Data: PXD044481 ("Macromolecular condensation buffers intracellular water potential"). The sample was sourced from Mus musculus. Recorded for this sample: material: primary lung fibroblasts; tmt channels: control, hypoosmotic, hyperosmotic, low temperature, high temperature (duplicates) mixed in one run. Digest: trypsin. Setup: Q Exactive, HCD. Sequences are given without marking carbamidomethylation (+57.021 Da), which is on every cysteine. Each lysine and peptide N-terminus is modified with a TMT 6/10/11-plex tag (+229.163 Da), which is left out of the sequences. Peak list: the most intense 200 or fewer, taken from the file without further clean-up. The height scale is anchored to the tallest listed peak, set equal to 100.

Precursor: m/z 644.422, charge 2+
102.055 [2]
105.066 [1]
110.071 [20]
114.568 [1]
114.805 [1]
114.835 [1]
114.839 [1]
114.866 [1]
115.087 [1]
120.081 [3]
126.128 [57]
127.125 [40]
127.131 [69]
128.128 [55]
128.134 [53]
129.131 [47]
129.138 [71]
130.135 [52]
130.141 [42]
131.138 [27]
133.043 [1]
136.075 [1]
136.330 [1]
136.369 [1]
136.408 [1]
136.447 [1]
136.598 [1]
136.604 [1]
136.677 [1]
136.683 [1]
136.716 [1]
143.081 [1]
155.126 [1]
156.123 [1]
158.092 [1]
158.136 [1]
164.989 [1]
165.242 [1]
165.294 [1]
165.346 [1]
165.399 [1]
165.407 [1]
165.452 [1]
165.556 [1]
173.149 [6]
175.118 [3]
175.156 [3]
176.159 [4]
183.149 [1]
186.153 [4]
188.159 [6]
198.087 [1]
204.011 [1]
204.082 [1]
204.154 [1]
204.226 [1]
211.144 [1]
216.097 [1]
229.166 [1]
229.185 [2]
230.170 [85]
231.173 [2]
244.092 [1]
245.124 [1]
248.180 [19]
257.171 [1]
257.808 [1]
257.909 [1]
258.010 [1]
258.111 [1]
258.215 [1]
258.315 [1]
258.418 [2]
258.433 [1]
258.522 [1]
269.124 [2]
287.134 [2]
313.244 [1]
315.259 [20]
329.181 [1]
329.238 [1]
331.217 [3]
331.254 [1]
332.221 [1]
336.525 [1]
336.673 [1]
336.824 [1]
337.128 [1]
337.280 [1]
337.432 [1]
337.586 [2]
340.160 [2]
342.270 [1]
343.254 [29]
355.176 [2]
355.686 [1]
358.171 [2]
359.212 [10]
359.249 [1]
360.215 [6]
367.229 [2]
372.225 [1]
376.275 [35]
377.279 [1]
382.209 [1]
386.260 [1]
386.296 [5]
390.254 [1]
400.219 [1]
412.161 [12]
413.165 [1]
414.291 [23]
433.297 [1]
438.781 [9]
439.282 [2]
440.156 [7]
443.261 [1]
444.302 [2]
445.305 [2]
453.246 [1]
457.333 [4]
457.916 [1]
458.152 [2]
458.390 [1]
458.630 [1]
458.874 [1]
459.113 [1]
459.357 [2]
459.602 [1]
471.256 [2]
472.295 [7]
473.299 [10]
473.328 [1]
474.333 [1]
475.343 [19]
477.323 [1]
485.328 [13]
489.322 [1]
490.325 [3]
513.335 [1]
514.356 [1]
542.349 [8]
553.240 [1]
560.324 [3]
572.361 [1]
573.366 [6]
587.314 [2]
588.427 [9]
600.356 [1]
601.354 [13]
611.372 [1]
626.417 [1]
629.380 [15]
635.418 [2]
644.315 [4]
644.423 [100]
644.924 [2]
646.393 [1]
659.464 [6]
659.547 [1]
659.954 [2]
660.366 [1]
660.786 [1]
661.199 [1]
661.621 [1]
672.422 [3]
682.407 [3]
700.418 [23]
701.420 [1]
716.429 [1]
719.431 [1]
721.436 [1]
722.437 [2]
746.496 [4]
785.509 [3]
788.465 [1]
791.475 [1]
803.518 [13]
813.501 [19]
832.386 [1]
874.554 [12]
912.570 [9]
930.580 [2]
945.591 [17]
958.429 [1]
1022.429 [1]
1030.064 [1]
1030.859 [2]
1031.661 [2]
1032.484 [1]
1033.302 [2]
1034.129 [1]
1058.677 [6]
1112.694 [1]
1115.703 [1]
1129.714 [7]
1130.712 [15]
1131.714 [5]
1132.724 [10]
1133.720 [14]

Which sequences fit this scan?
LAAGSAIVK
Assignment confidence: near certain
Not ruled out: none in contention

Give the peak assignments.
mz,ion
115.087,int AA-CO
126.128,reporter ion
127.125,reporter ion
127.131,reporter ion
128.128,reporter ion
128.134,reporter ion
129.131,reporter ion
129.138,reporter ion
130.135,reporter ion
130.141,reporter ion
131.138,reporter ion
143.081,int AA
198.087,int AGS-H2O
216.097,int AGS
230.170,tag ion
231.173,tag ion 13C
287.134,int AAGS
315.259,a1
329.181,int GSAI
343.254,b1
359.249,y1-NH3
376.275,y1
377.279,y1 13C
386.296,a2
414.291,b2
457.333,a3
473.299,y8^2
475.343,y2
485.328,b3
514.356,a4
542.349,b4
588.427,y3
611.372,b5-H2O
629.380,b5
635.418,prec-H2O^2
644.423,prec^2
644.924,prec^2 13C
659.464,y4
672.422,a6
682.407,b6-H2O
700.418,b6
701.420,b6 13C
746.496,y5
785.509,y6-H2O
803.518,y6
813.501,b7
874.554,y7
912.570,b8
945.591,y8